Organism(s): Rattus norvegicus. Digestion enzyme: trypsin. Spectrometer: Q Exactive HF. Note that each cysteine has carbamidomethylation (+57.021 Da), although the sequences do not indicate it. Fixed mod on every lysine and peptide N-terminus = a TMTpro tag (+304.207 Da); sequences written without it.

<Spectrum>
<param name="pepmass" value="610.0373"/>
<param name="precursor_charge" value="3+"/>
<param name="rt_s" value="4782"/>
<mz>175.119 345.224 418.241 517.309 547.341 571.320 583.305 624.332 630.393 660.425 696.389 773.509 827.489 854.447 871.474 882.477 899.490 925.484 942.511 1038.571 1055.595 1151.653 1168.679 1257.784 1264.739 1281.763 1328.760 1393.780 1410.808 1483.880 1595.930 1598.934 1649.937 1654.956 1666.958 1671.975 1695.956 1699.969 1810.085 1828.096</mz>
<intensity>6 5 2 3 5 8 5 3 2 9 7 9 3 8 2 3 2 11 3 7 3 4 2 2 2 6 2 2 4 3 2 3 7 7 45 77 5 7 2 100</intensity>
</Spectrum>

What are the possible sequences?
{"LELLLAGSRPELGR": "almost certain"}

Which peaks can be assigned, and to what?
p (1828.096) | y9-NH3 (925.484) | b3 (660.425) | b4 (773.509) | y8-NH3 (854.447) | y5 (571.320) | y10-NH3 (1038.571) | y12 (1281.763) | y1 (175.119) | y3 (345.224) | b2 (547.341) | y13 (1410.808) | y11-NH3 (1151.653) | b11 (1483.880) | y10 (1055.595) | b13++ (827.489) | y9 (942.511) | y13-NH3 (1393.780) | y8 (871.474) | y11 (1168.679) | b9 (1257.784) | y12-NH3 (1264.739)

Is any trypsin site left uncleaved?
Count: 0.

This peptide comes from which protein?
Laforin (Epm2a, Q91XQ2), residues 18 to 31.

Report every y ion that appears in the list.
y1, y3, y5, y8, y9, y10, y11, y12 and y13.